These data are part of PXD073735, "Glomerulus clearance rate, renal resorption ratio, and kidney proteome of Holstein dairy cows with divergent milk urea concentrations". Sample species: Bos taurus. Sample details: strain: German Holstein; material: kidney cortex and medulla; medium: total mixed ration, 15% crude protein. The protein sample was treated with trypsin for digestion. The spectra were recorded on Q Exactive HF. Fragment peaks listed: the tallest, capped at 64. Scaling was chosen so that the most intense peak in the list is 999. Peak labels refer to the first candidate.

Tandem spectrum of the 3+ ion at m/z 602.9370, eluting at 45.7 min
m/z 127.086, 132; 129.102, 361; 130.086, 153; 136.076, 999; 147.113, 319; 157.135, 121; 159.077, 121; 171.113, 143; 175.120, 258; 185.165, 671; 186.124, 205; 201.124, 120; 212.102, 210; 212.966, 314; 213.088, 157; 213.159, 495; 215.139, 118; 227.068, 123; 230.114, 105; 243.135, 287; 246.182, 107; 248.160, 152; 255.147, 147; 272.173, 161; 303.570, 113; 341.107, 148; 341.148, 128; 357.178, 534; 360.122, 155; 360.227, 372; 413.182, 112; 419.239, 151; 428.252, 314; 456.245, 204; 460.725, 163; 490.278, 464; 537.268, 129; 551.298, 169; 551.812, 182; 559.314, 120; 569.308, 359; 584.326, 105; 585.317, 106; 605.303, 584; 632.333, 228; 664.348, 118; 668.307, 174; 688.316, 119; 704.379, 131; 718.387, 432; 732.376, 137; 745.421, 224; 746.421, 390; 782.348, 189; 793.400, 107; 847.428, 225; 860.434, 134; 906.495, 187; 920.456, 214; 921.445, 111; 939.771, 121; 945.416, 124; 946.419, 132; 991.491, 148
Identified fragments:
| m/z | ion |
|---|---|
| 605.303 | y5 |
| 490.278 | y4 |
| 718.387 | y6 |
| 175.120 | y1 |
| 847.428 | y7 |
| 212.102 | b3 |
| 272.173 | y2 |
| 419.239 | y3 |
| 255.147 | y2-NH3 |
| 127.086 | a2 |
| 341.148 | b4 |
Rank 1: GPGEEQNM(ox)TEIDAFPR, probability 99%
Modifications: oxidation on M8
Chemical formula: C75H115N21O29S
Theoretical neutral mass: 1805.7890 Da
Precursor error: +0.1 ppm
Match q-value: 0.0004
Protein: Caspase-6 (CASP6, Q3T0P5)
Position in protein: 12-27
Protein's organism: Bos taurus
Residues the ladder does not order: G1-G3, E5-T9